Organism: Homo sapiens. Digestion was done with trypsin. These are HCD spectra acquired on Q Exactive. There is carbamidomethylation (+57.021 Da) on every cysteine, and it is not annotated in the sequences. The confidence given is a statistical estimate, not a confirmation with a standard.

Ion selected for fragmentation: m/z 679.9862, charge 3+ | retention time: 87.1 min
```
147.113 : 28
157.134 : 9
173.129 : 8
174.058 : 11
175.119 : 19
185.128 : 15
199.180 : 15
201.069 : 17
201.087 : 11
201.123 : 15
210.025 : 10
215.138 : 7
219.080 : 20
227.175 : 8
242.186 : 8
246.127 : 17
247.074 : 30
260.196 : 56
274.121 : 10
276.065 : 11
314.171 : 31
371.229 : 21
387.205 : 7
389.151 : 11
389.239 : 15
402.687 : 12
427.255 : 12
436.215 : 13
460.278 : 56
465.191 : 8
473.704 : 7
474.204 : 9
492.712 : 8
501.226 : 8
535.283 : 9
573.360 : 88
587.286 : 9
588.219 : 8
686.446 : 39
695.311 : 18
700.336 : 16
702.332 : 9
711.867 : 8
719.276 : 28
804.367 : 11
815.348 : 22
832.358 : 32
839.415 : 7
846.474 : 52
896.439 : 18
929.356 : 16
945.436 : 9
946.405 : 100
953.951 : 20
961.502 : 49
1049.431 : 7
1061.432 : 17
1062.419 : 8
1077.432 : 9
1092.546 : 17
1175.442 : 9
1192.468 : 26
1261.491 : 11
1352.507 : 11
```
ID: MDNSRDLNMDCIIAEIK - secure
PTMs: only the fixed ones
Error: +1.9 ppm
Share of listed intensity explained: 77%
Cleavages seen: 14 of 16
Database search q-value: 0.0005
From protein: Keratin, type II cuticular Hb5 (KRT85, P78386)
Residues: 280-296
Species: Homo sapiens
Stretches of unproven order: S4-D6
Ions assigned:
  147.113 y1
  157.134 int IA-CO
  185.128 int IA
  199.180 int II-CO
  201.087 int AE
  219.080 a2
  227.175 int II
  242.186 y2-H2O
  246.127 int CI-CO
  247.074 b2
  260.196 y2
  274.121 int CI
  276.065 int DC
  314.171 int IAE
  371.229 y3-H2O
  387.205 int CII
  389.151 int DCI
  389.239 y3
  427.255 int IIAE
  460.278 y4
  465.191 b8-NH3 2+
  473.704 b8 2+
  474.204 int DLNM
  573.360 y5
  588.219 b10-NH3 2+
  686.446 y6
  719.276 b6
  804.367 a7
  832.358 b7
  839.415 y14 2+
  846.474 y7
  896.439 y15 2+
  945.436 y16-NH3 2+
  946.405 b8
  953.951 y16 2+
  961.502 y8
  1077.432 b9
  1092.546 y9
  1175.442 b10-NH3
  1192.468 b10
  1352.507 b11